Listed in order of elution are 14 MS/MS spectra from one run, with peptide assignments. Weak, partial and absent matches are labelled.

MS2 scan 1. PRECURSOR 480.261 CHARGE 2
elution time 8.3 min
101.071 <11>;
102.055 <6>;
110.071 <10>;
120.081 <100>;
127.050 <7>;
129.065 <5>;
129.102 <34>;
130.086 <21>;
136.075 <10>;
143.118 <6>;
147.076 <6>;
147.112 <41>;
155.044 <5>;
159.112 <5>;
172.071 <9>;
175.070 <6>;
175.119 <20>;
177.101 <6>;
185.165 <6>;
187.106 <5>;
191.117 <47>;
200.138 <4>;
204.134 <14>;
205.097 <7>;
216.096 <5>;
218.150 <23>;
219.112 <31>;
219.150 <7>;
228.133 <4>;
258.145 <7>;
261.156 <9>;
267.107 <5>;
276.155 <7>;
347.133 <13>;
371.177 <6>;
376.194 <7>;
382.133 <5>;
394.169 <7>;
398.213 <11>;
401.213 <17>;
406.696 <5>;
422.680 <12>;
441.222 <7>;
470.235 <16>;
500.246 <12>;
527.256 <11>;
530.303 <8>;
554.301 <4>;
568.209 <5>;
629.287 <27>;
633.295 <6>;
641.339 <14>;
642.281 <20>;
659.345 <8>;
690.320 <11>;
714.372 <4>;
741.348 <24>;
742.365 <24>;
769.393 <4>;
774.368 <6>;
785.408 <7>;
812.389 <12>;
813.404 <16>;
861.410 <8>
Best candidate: RVEDELAK (likely)
Matched peaks: E immonium (102.055), y1-H2O (129.102), y1-NH3 (130.086), y1 (147.112), y2-H2O (200.138), y2 (218.150), b4 (500.246), b5 (629.287), a6 (714.372), b6 (742.365), y7-H2O (785.408), b7 (813.404)

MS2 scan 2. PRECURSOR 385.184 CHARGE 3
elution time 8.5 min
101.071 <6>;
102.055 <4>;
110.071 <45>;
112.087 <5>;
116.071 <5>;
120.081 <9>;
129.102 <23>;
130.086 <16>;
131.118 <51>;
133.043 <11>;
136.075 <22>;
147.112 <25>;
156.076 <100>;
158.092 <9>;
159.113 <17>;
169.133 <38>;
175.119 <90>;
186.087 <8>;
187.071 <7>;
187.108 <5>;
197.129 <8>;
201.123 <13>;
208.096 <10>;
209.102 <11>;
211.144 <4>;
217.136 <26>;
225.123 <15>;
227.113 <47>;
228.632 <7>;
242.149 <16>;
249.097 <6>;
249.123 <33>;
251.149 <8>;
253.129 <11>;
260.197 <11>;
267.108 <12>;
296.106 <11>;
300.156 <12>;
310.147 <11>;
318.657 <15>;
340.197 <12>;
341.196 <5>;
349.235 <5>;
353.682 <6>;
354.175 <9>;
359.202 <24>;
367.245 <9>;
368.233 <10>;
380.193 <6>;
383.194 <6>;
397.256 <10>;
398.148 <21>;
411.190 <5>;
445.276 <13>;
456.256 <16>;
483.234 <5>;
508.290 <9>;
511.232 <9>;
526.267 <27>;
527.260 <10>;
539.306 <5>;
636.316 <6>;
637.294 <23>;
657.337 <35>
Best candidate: TAHLC(+57.02)DPPSR (possible)
Matched peaks: H immonium (110.071), R-NH3 immonium (112.087), C(cam) immonium (133.043), y1-NH3 (158.092), y1 (175.119), y4 2+ (228.632), b3 (310.147), y3-H2O (341.196), y3 (359.202), y4 (456.256)

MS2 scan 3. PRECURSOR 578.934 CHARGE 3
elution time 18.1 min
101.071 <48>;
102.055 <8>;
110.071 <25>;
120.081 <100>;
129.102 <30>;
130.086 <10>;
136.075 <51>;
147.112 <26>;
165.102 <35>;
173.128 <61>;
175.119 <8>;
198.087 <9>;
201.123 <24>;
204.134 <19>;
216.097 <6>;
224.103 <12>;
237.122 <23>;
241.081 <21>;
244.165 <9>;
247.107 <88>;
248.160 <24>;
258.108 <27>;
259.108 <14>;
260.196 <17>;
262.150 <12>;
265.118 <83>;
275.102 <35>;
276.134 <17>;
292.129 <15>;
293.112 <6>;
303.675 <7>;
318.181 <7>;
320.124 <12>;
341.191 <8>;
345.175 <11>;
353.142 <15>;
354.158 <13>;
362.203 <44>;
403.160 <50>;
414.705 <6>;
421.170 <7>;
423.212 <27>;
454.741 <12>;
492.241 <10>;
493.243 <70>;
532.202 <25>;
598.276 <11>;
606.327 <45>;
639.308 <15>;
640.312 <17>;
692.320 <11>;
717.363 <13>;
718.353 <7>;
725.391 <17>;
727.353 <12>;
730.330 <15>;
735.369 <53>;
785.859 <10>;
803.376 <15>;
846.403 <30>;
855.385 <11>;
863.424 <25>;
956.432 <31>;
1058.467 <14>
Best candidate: FQTYTETHWEAHGK (probable)
Mods: none; Bonds covered: 6 of 13
Matched peaks: Q immonium (101.071), E immonium (102.055), H immonium (110.071), F immonium (120.081), y1-H2O (129.102), y1-NH3 (130.086), Y immonium (136.075), y1 (147.112), y2 (204.134), b2-NH3 (259.108), b2 (276.134), y3 (341.191), y10 2+ (598.276), y6 (727.353), y12 2+ (730.330), y7-H2O (846.403)

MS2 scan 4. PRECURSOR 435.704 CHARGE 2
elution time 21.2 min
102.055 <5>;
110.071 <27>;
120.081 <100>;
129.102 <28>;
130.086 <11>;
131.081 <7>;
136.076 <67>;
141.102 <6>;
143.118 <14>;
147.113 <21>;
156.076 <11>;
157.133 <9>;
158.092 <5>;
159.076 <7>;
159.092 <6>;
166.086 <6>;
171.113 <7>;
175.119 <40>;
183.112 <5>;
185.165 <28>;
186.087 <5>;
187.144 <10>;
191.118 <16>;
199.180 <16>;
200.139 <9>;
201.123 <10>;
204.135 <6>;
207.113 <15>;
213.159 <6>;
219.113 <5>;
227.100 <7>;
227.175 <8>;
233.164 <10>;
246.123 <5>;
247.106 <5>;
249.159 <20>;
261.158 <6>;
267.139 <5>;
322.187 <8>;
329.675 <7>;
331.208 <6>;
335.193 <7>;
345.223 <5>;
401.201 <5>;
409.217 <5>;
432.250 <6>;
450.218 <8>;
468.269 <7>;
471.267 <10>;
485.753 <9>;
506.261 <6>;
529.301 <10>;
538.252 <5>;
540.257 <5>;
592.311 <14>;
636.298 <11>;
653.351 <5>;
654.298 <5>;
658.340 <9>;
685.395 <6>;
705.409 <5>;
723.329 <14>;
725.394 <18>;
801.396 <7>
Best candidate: FSWDSTK (probable)
Mods: none; Bonds covered: 5 of 6
Matched peaks: F immonium (120.081), y1-H2O (129.102), y1-NH3 (130.086), y1 (147.113), W immonium (159.092), a2 (207.113), y3 (335.193), y4 (450.218), y5 (636.298), y6 (723.329)

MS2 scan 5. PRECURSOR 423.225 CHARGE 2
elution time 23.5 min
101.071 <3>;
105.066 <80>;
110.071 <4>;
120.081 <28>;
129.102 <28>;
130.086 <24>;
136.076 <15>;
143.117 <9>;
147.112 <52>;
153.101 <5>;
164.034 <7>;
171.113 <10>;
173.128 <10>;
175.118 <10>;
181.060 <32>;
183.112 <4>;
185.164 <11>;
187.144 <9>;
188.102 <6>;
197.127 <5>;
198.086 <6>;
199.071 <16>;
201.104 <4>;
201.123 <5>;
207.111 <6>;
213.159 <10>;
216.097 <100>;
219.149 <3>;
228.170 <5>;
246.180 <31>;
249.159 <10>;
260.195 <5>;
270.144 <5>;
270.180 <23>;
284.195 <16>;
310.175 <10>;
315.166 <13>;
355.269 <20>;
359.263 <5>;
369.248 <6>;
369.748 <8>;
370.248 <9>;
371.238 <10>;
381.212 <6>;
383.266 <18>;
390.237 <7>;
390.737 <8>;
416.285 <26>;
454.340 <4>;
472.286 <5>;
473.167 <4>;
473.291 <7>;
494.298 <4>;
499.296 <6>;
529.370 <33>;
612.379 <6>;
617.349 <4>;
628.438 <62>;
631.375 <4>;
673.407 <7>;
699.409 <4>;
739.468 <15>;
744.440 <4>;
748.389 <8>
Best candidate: PMEDILK (likely)
Matched peaks: y1-H2O (129.102), y1-NH3 (130.086), y1 (147.112), a2 (201.104), y2 (260.195), y3-H2O (355.269), b4 (473.167), y5 (617.349), y6 (748.389)

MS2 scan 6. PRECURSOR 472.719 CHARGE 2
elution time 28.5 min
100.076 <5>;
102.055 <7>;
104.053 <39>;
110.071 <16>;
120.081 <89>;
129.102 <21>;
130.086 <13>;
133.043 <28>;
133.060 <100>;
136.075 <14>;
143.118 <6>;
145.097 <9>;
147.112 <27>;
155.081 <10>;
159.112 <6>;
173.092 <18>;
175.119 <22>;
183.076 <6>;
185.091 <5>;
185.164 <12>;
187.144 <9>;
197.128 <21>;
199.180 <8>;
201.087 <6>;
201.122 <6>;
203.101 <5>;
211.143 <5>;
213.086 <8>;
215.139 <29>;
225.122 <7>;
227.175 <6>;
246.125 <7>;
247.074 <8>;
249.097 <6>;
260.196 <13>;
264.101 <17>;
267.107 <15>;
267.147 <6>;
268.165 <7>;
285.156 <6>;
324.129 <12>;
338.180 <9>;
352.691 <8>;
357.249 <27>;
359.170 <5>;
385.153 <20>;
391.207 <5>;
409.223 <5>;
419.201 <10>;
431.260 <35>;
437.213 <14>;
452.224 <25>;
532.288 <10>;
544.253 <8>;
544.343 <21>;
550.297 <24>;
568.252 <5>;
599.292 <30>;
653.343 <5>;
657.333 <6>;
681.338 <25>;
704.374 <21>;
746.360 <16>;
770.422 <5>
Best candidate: EHGLLMMN (confident)
Mods: none; Bonds covered: 6 of 7
Matched peaks: a1 (102.055), M immonium (104.053), H immonium (110.071), y1 (133.060), y2-NH3 (247.074), b2-H2O (249.097), y2 (264.101), b2 (267.107), b3 (324.129), b4-H2O (419.201), b4 (437.213), b5-H2O (532.288), b5 (550.297), a6 (653.343), b6 (681.338)

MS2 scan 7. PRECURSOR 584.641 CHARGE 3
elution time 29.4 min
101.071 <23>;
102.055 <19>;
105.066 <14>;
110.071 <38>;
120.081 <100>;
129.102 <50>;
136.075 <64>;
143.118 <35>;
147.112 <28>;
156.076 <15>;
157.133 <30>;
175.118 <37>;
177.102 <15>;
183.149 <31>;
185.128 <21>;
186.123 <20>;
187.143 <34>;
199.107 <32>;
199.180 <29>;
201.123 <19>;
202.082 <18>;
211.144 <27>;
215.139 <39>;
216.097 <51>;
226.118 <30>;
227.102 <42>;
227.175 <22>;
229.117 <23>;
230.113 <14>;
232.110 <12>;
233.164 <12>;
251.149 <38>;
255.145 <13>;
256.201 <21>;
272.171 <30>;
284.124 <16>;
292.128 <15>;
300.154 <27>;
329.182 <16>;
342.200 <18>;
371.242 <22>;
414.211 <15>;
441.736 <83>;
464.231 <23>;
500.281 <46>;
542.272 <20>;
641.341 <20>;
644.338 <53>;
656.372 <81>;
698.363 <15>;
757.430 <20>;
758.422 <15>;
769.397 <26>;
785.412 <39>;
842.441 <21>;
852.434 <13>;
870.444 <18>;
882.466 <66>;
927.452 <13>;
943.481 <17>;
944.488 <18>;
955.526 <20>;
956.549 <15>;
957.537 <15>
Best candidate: LHYQVGATPEGVEVPR (confident)
Mods: none; Bonds covered: 13 of 15
Matched peaks: Q immonium (101.071), E immonium (102.055), H immonium (110.071), Y immonium (136.075), y1 (175.118), y3 2+ (186.123), internal GAT (230.113), b2 (251.149), y2-NH3 (255.145), y2 (272.171), internal PEG (284.124), internal VGAT (329.182), y3 (371.242), b3 (414.211), y8 2+ (441.736), y4 (500.281), b4 (542.272), b5 (641.341), y6 (656.372), b6 (698.363), b7 (769.397), y7 (785.412), b8-H2O (852.434), b8 (870.444), y8 (882.466)

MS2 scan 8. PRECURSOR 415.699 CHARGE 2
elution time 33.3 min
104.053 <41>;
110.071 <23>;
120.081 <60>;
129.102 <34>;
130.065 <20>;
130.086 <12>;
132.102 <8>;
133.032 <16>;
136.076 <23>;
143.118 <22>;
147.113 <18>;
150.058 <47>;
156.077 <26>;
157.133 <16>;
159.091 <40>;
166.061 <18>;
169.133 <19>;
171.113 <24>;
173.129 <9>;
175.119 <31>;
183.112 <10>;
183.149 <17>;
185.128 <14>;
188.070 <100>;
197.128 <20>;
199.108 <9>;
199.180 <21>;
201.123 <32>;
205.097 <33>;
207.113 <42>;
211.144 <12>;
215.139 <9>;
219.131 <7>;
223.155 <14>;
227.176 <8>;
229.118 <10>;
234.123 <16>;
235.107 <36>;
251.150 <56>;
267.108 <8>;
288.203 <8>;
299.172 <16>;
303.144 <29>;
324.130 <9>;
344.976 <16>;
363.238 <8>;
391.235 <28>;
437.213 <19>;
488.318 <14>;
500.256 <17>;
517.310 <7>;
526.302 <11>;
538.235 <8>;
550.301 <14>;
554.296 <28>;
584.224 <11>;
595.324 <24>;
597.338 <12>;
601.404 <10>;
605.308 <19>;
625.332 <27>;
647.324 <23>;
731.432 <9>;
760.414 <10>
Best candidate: EHGLLMM (possible)
Matched peaks: M immonium (104.053), H immonium (110.071), y1 (150.058), b2 (267.108), b3 (324.130), b4 (437.213), b5 (550.301)

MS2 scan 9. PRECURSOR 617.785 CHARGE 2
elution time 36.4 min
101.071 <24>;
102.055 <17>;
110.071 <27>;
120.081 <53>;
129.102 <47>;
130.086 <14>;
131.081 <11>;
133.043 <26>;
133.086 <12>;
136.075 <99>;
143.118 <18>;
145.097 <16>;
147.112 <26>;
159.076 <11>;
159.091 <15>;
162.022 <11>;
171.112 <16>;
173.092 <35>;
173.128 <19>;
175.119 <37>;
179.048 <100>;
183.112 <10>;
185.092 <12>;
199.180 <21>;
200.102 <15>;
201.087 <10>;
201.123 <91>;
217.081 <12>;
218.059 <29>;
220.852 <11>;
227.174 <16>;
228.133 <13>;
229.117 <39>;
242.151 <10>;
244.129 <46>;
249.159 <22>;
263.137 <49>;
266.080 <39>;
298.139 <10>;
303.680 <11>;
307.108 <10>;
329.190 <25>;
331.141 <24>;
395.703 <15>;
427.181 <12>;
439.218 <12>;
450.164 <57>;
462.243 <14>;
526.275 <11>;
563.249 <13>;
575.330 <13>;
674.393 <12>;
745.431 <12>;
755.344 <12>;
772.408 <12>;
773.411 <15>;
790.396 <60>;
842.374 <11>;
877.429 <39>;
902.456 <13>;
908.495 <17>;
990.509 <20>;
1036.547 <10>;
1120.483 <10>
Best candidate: DISELNLPSSC(+57.02) (confident)
Mods: carbamidomethylation on C11; Bonds covered: 5 of 10
Matched peaks: E immonium (102.055), C(cam) immonium (133.043), y1 (179.048), a2 (201.123), b2 (229.117), y2 (266.080), b3-H2O (298.139), b4-H2O (427.181), y4 (450.164), y5 (563.249)

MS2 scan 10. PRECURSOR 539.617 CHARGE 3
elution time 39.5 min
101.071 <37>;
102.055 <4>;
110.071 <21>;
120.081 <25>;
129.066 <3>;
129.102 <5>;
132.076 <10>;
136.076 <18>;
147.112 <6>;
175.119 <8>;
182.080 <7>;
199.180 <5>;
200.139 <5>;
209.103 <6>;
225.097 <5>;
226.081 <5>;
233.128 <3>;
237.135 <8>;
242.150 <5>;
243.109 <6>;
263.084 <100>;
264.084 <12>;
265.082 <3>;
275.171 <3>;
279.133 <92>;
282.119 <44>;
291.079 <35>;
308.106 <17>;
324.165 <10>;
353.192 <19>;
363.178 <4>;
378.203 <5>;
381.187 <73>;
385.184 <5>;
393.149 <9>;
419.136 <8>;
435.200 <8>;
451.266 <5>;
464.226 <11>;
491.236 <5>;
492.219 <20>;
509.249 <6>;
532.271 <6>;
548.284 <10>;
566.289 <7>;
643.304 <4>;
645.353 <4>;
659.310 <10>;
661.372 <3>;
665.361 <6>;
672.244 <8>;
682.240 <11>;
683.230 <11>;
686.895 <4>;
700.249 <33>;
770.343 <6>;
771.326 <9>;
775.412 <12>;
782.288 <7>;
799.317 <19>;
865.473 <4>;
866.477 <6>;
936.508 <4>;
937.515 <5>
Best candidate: LQAQ(+0.98)TEAVNLLC(+57.02)GAK (possible); or LQAQTEAVNLLC(+57.02)GAK with an M+1 precursor (unlikely)
A deamidated peptide is hard to tell from a heavier isotope of the unmodified one.
Matched peaks under the best match: Q immonium (101.071), E immonium (102.055), y1-H2O (129.102), y1 (147.112), y2-H2O (200.139), b2 (242.150), y3 (275.171), y4 (435.200), y5 (548.284), y6 (661.372), y7 (775.412)

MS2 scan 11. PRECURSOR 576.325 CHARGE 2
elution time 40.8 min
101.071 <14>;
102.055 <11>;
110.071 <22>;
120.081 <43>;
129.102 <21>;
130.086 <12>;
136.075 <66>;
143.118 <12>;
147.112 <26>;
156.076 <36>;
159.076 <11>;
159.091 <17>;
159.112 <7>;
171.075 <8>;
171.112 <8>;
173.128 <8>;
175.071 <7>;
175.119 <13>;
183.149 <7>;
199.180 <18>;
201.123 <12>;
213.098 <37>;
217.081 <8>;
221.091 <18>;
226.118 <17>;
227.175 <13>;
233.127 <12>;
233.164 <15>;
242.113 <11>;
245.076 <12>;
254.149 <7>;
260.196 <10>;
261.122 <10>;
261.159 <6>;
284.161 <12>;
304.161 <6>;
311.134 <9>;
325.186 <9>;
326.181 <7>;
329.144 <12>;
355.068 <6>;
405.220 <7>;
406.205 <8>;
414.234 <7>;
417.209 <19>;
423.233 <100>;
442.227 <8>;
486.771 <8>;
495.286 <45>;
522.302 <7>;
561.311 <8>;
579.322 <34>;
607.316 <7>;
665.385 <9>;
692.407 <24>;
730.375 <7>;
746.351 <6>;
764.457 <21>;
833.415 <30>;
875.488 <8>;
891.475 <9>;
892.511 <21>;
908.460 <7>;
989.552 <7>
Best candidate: ASTSLLGVPLGH (confident)
Mods: none; Bonds covered: 8 of 11
Matched peaks: H immonium (110.071), y1 (156.076), b2 (159.076), y2 (213.098), b3-H2O (242.113), internal GVP (254.149), y3 (326.181), b4-H2O (329.144), y4-H2O (405.220), y4 (423.233), b5-H2O (442.227), y5 (522.302), y6 (579.322), y7 (692.407)

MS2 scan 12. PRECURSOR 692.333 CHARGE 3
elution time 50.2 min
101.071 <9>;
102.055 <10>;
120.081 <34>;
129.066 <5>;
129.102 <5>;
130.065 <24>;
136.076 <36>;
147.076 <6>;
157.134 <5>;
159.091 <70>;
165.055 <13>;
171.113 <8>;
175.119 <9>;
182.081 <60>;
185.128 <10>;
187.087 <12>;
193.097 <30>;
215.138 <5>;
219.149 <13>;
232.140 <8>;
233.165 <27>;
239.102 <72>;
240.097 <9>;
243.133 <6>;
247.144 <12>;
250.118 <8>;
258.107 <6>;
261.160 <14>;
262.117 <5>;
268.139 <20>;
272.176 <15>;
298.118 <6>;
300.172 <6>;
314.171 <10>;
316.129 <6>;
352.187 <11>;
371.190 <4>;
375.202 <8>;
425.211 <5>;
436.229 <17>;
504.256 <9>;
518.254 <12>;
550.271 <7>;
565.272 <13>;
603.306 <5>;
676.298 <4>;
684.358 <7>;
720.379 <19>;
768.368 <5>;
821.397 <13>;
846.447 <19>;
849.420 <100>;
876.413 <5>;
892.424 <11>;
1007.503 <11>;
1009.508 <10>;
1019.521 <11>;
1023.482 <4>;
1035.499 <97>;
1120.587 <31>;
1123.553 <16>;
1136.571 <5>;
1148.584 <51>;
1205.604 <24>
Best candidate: IAELEQLEEQAQQEGFGR (probable)
Mods: none; Bonds covered: 9 of 17
Matched peaks: Q immonium (101.071), E immonium (102.055), F immonium (120.081), a2 (157.134), y1 (175.119), b2 (185.128), y2 (232.140), b3 (314.171), y4 (436.229), y5 (565.272), y6-NH3 (676.298), b6 (684.358), y7 (821.397), y8 (892.424)

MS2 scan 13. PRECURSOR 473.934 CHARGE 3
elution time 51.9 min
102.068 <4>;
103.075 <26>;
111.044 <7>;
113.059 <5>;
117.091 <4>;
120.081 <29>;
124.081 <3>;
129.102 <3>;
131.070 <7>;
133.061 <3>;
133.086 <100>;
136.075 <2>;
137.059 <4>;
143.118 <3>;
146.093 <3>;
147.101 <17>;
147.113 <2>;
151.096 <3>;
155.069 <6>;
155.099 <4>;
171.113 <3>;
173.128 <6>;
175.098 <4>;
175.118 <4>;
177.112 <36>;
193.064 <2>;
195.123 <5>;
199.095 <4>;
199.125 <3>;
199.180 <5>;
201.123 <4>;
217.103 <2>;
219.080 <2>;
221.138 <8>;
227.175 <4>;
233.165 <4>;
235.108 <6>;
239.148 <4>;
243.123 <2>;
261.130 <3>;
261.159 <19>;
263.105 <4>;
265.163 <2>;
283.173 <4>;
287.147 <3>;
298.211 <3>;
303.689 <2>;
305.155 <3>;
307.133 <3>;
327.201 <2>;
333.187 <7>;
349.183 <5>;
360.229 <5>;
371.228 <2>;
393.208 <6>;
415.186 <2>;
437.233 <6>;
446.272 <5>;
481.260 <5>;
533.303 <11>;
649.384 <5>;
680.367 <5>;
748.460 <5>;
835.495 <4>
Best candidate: LLAVEDVFSITGR (probable)
Mods: none; Bonds covered: 7 of 12
Matched peaks: F immonium (120.081), y1 (175.118), a2 (199.180), b2 (227.175), b3 (298.211), y3 (333.187), y4 (446.272), y5 (533.303), y6 (680.367)

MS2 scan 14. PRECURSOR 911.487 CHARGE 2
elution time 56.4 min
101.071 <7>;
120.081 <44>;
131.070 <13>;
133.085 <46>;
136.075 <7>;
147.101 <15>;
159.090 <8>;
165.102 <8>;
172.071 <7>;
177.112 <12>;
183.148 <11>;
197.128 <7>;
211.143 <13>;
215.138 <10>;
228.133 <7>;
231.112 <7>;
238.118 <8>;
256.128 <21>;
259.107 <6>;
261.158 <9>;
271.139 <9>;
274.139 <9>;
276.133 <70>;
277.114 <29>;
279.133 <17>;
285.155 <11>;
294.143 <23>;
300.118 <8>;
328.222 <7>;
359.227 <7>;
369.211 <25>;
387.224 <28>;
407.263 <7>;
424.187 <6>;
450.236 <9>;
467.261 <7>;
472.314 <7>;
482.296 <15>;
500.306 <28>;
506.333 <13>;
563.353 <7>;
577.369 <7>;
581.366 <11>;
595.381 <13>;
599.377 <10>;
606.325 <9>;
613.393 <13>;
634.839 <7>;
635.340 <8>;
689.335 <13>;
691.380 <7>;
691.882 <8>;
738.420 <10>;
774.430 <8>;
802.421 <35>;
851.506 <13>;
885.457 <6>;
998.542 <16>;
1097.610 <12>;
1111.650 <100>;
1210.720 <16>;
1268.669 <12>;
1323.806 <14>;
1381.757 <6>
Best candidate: LPPGPPGWPVVGNLFQF (probable)
Mods: none; Bonds covered: 7 of 16
Matched peaks: Q immonium (101.071), F immonium (120.081), W immonium (159.090), a2 (183.148), b2 (211.143), internal VGN (271.139), y2-H2O (276.133), y2-NH3 (277.114), internal GNL (285.155), y2 (294.143), y3-NH3 (424.187), internal PVVGN (467.261), a8 (774.430), b8 (802.421), b10 (998.542), b11 (1097.610), b13 (1268.669), b14 (1381.757)

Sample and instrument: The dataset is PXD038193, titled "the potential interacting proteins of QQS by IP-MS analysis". Source species: Arabidopsis thaliana. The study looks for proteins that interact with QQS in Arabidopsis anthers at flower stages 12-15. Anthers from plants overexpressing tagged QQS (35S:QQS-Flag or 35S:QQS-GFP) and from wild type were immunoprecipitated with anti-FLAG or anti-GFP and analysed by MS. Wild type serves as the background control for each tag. Conditions of this sample: material: anthers; time: flower stage 12-15; genotype: wild type; extract: anti-FLAG immunoprecipitation. Proteins were subjected to digestion with trypsin. Mass spectrometer LTQ, fragmentation HCD.